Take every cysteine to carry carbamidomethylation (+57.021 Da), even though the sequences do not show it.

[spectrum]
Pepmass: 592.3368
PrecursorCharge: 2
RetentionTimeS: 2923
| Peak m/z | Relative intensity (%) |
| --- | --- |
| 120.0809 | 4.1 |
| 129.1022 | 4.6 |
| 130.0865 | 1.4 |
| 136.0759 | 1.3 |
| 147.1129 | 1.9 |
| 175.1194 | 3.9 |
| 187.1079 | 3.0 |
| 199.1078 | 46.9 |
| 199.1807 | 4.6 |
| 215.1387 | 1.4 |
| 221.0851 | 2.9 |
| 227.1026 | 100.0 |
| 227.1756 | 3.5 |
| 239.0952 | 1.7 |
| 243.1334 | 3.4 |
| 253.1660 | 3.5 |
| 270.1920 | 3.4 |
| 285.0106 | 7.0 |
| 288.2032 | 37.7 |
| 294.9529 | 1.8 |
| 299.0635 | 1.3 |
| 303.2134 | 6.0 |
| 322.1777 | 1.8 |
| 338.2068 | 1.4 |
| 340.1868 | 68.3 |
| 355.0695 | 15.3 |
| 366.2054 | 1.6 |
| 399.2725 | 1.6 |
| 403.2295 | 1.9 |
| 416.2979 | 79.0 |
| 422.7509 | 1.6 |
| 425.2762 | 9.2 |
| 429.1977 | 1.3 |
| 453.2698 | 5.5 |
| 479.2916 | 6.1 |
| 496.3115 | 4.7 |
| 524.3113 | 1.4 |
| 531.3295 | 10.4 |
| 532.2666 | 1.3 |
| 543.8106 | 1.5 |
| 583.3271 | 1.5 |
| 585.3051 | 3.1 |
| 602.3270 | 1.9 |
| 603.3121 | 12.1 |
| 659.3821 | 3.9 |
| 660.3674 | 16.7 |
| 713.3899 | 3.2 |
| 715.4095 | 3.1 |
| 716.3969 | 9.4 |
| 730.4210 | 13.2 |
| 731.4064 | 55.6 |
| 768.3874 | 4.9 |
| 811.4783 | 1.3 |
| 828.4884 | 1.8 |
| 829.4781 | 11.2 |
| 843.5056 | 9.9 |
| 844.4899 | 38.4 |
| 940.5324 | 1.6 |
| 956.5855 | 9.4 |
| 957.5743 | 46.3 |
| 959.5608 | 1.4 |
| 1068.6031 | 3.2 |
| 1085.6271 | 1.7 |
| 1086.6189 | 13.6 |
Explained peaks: 129.1022: y1-H2O, 130.0865: y1-NH3, 147.1129: y1, 199.1078: a2, 199.1807: int(LL-CO), 215.1387: int(EL-CO), 227.1026: b2, 227.1756: int(LL), 243.1334: int(EL), 270.1920: int(IR), 303.2134: y2, 322.1777: b3-H2O, 340.1868: b3, 366.2054: y6^2, 399.2725: y3-NH3, 416.2979: y3, 422.7509: y7^2, 425.2762: a4, 429.1977: int(LAQ[Deamidated]D), 453.2698: b4, 479.2916: y8^2, 496.3115: a5, 524.3113: b5, 531.3295: y4, 543.8106: y9^2, 583.3271: precursor-H2O^2, 660.3674: y5, 713.3899: y6-H2O, 731.4064: y6, 768.3874: b7, 844.4899: y7, 957.5743: y8, 1068.6031: y9-H2O, 1086.6189: y9
Proposed peptides:
1. PELLAQ[Deamidated]DIRK (0.99)
Modified residues: deamidation on Q6; Elemental formula: C52H90N14O17; Precursor mass error: -1.5 ppm; Matched intensity: 76%; Protein match: Epoxide hydrolase 1 (EPHX1, P07099); Organism: Homo sapiens; Neutral mass: 1182.659 Da; Order taken from the database: none

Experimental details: Taxon: Homo sapiens. Precursor fragmentation: HCD.